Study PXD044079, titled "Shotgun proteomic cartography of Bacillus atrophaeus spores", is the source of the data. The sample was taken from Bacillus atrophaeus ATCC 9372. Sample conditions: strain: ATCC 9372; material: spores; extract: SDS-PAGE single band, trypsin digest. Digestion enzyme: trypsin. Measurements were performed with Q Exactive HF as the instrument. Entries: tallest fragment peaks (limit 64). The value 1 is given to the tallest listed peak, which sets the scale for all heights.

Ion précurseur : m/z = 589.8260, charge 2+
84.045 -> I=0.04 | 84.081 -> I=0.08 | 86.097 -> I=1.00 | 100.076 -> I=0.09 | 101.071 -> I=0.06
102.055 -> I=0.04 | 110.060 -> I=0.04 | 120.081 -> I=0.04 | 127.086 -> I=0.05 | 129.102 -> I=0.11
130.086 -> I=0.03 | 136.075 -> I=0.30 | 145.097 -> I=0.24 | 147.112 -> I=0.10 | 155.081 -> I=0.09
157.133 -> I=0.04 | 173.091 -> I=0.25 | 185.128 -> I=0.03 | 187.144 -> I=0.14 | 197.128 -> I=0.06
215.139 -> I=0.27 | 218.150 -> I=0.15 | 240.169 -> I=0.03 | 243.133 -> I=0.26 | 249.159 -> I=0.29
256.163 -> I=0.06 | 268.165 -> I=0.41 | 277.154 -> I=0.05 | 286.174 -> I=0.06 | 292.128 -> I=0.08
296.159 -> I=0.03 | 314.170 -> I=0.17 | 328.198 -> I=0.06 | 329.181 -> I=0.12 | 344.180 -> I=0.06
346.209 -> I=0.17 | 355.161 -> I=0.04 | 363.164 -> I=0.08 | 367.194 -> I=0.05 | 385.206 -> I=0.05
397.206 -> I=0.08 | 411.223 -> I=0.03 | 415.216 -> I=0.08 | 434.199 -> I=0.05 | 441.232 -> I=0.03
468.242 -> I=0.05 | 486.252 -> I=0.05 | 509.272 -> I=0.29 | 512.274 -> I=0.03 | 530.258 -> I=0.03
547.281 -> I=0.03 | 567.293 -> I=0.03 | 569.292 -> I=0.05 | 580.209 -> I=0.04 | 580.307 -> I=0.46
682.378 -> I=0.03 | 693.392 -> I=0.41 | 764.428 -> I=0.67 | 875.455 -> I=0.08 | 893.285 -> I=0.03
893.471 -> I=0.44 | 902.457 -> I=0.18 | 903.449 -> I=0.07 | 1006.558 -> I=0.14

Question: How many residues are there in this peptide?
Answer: A total of 11 residues.

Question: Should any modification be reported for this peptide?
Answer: No.

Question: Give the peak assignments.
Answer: 84.045 -> immonium E-18 | 84.081 -> immonium K-17 | 86.097 -> immonium L/I | 101.071 -> immonium Q | 102.055 -> immonium E | 129.102 -> y1-18 | 130.086 -> y1-17 | 136.075 -> immonium Y | 145.097 -> a2 | 147.112 -> y1 | 155.081 -> b2-18 | 157.133 -> int. AL-28 | 173.091 -> b2 | 185.128 -> int. AL | 187.144 -> int. TL-28 | 197.128 -> int. TL-18 | 215.139 -> int. TL | 218.150 -> y2 | 243.133 -> int. LE | 256.163 -> int. ALA | 268.165 -> b3-18 | 286.174 -> b3 | 292.128 -> int. YQ | 296.159 -> int. LEA-18 | 314.170 -> int. LEA | 328.198 -> y3-18 | 329.181 -> y3-17 | 344.180 -> int. TLE | 346.209 -> y3 | 363.164 -> int. AYQ | 385.206 -> int. EALA | 397.206 -> b4-18 | 415.216 -> b4 | 434.199 -> int. AYQA | 468.242 -> b5-18 | 486.252 -> b5 | 509.272 -> y4 | 580.307 -> y5 | 693.392 -> y6 | 764.428 -> y7 | 875.455 -> y8-18 | 893.471 -> y8 | 1006.558 -> y9

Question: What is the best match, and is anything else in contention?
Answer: ATLEALAYQAK
Probability correct: 99%

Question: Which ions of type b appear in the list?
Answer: b2, b3, b4 and b5.

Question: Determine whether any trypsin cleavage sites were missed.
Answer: No.